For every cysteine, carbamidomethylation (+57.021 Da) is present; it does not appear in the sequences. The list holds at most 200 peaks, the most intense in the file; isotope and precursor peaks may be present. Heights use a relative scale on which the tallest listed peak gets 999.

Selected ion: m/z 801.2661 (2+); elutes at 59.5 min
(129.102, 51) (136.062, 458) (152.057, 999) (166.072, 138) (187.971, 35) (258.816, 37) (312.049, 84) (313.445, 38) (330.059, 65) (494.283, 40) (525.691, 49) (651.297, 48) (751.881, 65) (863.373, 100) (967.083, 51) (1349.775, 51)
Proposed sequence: IMS(+79.97)CS(+79.97)PDTQCSR
Probability correct: 55%
Other candidates: none
Observed mass: 1600.518 Da
Interpreted peaks: 651.30: y5; 863.37: y7

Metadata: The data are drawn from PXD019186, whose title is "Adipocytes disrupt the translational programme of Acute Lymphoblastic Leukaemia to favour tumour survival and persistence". Sample from Homo sapiens. Peptides were generated by digestion with trypsin. Instrument = Q Exactive.